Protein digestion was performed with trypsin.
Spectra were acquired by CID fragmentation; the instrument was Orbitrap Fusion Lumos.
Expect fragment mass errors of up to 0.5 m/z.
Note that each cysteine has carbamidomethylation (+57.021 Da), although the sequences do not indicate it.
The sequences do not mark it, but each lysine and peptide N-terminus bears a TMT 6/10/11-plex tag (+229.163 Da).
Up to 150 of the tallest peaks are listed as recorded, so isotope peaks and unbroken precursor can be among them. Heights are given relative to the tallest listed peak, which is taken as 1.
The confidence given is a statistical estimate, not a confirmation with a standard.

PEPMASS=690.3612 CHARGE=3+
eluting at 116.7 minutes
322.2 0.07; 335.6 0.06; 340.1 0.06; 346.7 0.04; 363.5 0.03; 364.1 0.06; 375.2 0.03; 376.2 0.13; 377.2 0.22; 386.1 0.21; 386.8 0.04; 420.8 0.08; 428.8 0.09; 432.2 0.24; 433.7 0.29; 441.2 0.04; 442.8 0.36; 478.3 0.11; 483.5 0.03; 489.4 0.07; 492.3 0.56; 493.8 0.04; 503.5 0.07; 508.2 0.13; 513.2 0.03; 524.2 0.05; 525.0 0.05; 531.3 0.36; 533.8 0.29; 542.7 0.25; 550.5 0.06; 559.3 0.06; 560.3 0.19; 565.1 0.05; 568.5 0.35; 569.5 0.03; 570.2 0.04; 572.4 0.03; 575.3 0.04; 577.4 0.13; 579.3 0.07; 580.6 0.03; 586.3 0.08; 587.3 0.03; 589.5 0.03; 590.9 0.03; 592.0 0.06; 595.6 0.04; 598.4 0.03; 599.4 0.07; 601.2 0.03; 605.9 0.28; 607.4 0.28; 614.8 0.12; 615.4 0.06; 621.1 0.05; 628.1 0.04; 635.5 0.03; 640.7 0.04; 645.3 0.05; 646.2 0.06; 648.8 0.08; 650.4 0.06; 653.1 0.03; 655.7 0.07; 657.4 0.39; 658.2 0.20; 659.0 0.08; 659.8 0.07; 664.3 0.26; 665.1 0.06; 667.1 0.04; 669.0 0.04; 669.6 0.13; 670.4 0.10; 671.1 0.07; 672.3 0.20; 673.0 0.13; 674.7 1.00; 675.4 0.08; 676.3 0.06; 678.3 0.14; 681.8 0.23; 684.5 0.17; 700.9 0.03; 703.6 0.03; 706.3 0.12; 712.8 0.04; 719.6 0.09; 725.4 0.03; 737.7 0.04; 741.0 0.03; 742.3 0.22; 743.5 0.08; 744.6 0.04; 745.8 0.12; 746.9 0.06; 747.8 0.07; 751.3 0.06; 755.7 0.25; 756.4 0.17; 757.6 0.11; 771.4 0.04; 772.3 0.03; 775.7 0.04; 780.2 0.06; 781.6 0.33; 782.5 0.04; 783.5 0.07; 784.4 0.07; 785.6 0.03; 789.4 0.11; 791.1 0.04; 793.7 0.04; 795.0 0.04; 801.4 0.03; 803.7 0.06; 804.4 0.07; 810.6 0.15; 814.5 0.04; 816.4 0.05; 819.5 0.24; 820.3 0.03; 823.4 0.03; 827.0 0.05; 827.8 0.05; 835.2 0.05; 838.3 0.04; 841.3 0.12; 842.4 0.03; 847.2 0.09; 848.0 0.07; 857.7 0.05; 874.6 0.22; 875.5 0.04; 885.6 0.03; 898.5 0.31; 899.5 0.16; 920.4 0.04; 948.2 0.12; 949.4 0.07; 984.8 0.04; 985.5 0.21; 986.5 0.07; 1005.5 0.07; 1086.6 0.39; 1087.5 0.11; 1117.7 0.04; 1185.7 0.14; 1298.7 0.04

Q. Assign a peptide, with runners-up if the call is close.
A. {"SDTHTLVTSGVYAWFR": "very high, 99%"}

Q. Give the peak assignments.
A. 322.2 y2, 508.2 y3, 579.3 y4, 742.3 y5, 841.3 y6, 898.5 y7, 985.5 y8, 1086.6 y9, 1185.7 y10, 1298.7 y11, 819.5 y14²⁺, 432.2 b2, 771.4 b5, 386.1 b5²⁺, 442.8 b6²⁺, 492.3 b7²⁺, 542.7 b8²⁺, 586.3 b9²⁺, 614.8 b10²⁺, 664.3 b11²⁺, 745.8 b12²⁺, 781.6 b13²⁺, 874.6 b14²⁺, 948.2 b15²⁺, 810.6 y14-H2O²⁺, 533.8 b8-H2O²⁺, 577.4 b9-H2O²⁺, 605.9 b10-H2O²⁺, 684.5 prec-H2O³⁺, 743.5 y5 13C, 842.4 y6 13C, 899.5 y7 13C, 986.5 y8 13C, 1087.5 y9 13C

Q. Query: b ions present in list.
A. b2, b5, b6, b7, b8, b9, b10, b11, b12, b13, b14 and b15.